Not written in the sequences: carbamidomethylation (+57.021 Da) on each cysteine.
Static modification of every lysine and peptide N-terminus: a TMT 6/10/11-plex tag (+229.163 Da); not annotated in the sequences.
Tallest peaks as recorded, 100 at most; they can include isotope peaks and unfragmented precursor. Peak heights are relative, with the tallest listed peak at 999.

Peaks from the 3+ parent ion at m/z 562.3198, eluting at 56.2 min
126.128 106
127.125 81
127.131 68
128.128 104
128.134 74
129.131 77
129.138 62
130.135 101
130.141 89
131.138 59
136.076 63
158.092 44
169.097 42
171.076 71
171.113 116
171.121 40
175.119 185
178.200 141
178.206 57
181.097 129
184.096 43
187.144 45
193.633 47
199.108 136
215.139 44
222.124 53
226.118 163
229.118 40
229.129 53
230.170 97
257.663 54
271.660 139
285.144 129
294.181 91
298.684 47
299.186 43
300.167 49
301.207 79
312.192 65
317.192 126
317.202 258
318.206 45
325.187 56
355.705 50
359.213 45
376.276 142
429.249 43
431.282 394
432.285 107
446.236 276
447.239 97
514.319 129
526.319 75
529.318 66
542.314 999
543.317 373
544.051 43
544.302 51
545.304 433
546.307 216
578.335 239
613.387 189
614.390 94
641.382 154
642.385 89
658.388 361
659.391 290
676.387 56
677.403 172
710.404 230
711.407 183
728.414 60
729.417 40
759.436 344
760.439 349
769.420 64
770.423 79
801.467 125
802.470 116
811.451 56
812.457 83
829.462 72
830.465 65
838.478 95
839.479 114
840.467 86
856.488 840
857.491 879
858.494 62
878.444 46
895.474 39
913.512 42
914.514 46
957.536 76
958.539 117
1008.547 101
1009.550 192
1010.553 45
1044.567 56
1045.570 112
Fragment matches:
y1 +R	175.12
y3 +AA	317.19
y4 +E	446.24
y5 +V	545.30
y6 +L	658.39
y7 +T	759.44
y8 +P	856.49
y9 +T	957.54
y10 +S	1044.57
b1 +A	301.21
b3 +P(+15.99)Q	542.31
b4 +V	641.38
b5 +S	728.41
b6 +T	829.46
y1-NH3	158.09
y2-NH3	229.13
y3-NH3	300.17
y8-H2O	838.48
b5-H2O	710.40
b6-H2O	811.45
b8-H2O	1009.55
a3	514.32
a4	613.39
a6	801.47
int. TP-CO	171.11
int. TP-H2O	181.10
int. TL-CO	187.14
int. TP	199.11
int. TL	215.14
int. VE	229.12
int. PTL-H2O	294.18
int. PTL	312.19
cleaved tag	230.17
tag reporter	126.13
tag reporter	127.13
tag reporter	127.13
tag reporter	128.13
tag reporter	128.13
tag reporter	129.13
tag reporter	129.14
tag reporter	130.14
tag reporter	130.14
tag reporter	131.14
y4 13C	447.24
b3 13C	543.32
y5 13C	546.31
a4 13C	614.39
b4 13C	642.39
y6 13C	659.39
b5-H2O 13C	711.41
b5 13C	729.42
a6 13C	802.47
b6 13C	830.47
y8 13C	857.49
y8 13C2	858.49
b8-H2O 13C	1010.55
Likeliest peptide: AP(+15.99)QVSTPTLVEAAR - 70%

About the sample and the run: Sample from Mus musculus. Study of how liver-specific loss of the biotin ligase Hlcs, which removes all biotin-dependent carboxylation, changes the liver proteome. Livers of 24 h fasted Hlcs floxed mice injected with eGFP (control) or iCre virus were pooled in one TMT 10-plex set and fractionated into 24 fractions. Sample details: run type: fraction series; material: liver; genotype: Hlcs floxed; time: 24 h fasted; tmt mix: eGFP-injected control and iCre-injected Hlcs liver knockout; fraction: 9. Cleaved with trypsin. Instrument: Orbitrap Fusion Lumos, HCD.